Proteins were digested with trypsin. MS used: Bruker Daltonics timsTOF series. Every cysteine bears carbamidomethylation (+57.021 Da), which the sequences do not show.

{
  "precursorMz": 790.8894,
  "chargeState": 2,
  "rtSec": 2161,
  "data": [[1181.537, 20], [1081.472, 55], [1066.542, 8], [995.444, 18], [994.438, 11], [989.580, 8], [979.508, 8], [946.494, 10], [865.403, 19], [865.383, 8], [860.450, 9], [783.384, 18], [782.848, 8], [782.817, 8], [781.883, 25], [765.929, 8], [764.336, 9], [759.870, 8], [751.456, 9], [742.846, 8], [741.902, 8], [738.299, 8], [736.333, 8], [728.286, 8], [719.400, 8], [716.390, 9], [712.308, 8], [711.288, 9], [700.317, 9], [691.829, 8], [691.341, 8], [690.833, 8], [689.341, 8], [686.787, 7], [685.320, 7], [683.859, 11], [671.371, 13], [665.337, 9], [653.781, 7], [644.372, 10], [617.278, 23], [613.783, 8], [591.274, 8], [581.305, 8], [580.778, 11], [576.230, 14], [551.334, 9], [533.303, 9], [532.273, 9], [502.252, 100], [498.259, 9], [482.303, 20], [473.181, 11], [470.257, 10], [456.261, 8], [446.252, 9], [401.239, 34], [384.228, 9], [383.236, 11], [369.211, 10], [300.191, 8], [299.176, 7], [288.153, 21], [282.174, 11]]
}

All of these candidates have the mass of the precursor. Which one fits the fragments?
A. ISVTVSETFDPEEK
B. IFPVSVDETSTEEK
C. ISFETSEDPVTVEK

Choice A (ISVTVSETFDPEEK). Matched b and y ions by option: 10 for A, 0 for B and 2 for C.

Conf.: near certain
Labelled peaks: SVT internal (288.153), b(3) (300.191), b(4)-H2O (383.236), b(4) (401.239), b(5)-H2O (482.303), y(4) (502.252), y(5) (617.278), y(12) 2+ (690.833), b(7) (716.390), y(6) (764.336), prec-H2O 2+ (781.883), y(7) (865.403), b(9)-H2O (946.494), y(8) (994.438), y(9) (1081.472)